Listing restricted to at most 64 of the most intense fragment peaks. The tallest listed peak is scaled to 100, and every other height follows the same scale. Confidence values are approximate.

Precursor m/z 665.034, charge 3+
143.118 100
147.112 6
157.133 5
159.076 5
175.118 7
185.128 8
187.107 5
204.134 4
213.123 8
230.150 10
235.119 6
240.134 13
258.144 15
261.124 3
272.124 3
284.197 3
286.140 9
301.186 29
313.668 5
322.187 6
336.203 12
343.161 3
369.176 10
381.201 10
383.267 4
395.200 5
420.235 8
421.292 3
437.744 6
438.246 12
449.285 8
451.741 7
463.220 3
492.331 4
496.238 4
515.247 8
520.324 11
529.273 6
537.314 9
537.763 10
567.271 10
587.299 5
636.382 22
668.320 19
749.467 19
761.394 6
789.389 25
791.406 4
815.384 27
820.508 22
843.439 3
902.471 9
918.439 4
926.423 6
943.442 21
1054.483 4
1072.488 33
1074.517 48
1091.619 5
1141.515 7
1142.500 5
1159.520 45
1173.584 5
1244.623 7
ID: GVDRTPYLGDVAIVVHPGK [almost certain]
Modifications: none
Chemical formula: C90H145N25O26
Monoisotopic mass: 1992.0793 Da
Explained intensity: 43%
Cleavages seen: 14 of 18
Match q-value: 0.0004
Source protein: Dihydropyrimidinase-related protein 5 (Dpysl5, Q9EQF6)
Taxon: Mus musculus
Precursor neutral mass: 1992.080 Da
Order not fixed by the main ion series: G1-D3, R4-T5, G9-D10
Peak identities:
y_1	147.112
y_2-NH3	187.107
y_2	204.134
b_3	272.124
internal VAI	284.197
internal LGD	286.140
y_3	301.186
b_6^2	313.668
internal VVH	336.203
internal GDVA	343.161
internal VAIV	383.267
b_7^2	395.200
y_4-H2O	420.235
y_4	438.246
internal IVVH	449.285
b_8^2	451.741
b_5	529.273
y_5	537.314
b_10^2	537.763
b_11^2	587.299
y_6	636.382
y_7	749.467
a_7	761.394
b_7	789.389
y_8	820.508
b_8	902.471
b_10	1074.517
y_11	1091.619
b_11	1173.584
b_12	1244.623

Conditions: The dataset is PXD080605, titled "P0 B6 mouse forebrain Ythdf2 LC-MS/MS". Taxonomy: Mus musculus. Conditions of this sample: strain: C57BL/6; material: forebrain; time: postnatal day 0; genotype: Mettl14 conditional knockout (Nestin-Cre); treatment: Ythdf2 antibody pull-down; extract: co-immunoprecipitation, in-gel digest. The sample was digested using trypsin. Fragmentation was carried out by HCD, with Q Exactive Plus as the instrument.